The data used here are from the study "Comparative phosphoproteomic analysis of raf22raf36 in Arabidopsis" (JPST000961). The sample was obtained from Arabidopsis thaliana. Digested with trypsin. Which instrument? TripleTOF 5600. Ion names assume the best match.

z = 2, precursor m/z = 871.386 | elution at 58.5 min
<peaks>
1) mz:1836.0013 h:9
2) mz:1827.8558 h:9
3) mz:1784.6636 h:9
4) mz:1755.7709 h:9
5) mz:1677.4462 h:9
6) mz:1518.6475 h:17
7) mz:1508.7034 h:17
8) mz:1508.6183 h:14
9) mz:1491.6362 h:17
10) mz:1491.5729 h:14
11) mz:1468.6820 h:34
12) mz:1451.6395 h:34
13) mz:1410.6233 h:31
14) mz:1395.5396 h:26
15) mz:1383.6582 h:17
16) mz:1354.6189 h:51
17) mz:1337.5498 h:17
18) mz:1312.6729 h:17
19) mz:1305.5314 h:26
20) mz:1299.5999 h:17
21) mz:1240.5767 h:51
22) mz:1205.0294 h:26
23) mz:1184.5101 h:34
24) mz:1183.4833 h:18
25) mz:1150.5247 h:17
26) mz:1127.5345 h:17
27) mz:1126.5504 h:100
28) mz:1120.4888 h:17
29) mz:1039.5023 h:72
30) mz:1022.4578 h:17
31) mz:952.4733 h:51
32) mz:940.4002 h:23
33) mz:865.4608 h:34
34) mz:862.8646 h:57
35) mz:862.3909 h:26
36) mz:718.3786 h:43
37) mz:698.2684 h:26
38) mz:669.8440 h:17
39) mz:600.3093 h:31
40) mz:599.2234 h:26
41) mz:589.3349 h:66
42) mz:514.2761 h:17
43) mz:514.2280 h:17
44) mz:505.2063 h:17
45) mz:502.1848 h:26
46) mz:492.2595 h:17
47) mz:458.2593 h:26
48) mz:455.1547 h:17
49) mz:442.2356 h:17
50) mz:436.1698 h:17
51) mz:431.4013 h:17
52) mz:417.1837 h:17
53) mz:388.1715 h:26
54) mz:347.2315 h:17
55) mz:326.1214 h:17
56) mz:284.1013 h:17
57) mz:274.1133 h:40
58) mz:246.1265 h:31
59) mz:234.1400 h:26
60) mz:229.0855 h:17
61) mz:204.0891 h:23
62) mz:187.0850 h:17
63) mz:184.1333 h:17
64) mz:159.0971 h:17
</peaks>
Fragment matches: 246.1265 [a2] | 274.1133 [b2] | 347.2315 [y3] | 458.2593 [y4-NH3] | 589.3349 [y5] | 599.2234 [b5-NH3] | 718.3786 [y6] | 862.3909 [precursor-H2O++] | 862.8646 [precursor-NH3++] | 952.4733 [y8] | 1039.5023 [y9] | 1126.5504 [y10] | 1240.5767 [y11] | 1354.6189 [y12] | 1395.5396 [b12] | 1451.6395 [y13-NH3] | 1468.6820 [y13] | 1491.6362 [b13-NH3] | 1508.6183 [b13]
Possible sequences:
* SWNNNSSSFENQLSK (99%)
Mods: none
Molecular formula: C73H108N22O28
Cleavages seen: 10 of 14
Order not fixed by the main ion series: S1-W2, S8-F9, N11-Q12, S14-K15